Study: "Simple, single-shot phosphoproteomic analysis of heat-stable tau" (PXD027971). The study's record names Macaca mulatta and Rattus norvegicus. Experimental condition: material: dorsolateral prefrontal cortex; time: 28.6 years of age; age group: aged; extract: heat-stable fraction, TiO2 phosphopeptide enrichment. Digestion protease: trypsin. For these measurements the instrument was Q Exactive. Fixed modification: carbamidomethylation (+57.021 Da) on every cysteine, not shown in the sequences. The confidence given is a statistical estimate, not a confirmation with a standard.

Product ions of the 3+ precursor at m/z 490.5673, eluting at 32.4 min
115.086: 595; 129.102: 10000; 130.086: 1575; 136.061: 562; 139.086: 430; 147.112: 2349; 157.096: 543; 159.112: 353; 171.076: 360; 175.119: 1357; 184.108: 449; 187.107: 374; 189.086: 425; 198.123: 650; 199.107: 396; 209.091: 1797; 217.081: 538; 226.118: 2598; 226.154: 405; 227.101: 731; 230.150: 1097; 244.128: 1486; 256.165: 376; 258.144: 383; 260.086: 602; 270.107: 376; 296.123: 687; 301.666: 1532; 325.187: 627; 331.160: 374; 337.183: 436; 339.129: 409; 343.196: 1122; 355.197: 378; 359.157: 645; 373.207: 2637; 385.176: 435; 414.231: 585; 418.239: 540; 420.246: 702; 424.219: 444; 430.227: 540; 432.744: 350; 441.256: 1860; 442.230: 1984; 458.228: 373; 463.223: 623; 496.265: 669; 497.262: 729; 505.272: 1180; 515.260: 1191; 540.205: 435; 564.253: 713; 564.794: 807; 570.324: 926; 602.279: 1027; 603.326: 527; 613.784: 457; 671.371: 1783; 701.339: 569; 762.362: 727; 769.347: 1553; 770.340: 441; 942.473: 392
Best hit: DKVSDGVTKS[Phospho]PEK (0.99)
Modifications: phosphorylation on S10 | Formula: C58H101N16O26P | Theoretical neutral mass: 1468.6811 Da | Precursor mass error: -0.7 ppm | Explained intensity: 66% | Observed mass: 1468.680 Da
Matched peaks: y1-H2O (129.102) | y1-NH3 (130.086) | y1 (147.112) | internal GV (157.096) | y3²⁺ (187.107) | b2-H2O (226.118) | b2-NH3 (227.101) | internal TK (230.150) | b2 (244.128) | y2-H2O (258.144) | internal SDG (260.086) | b3-H2O (325.187) | b3 (343.196) | y3-H2O (355.197) | internal VSDG (359.157) | y3 (373.207) | y6²⁺ (385.176) | y8-H3PO4²⁺ (414.231) | b4 (430.227) | y4-H3PO4 (442.230) | y8²⁺ (463.223) | y10-H3PO4²⁺ (515.260) | y4 (540.205) | y10²⁺ (564.253) | y11-H3PO4²⁺ (564.794) | y5-H3PO4 (570.324) | b6 (602.279) | y11²⁺ (613.784) | y6-H3PO4 (671.371) | b7 (701.339) | y6 (769.347)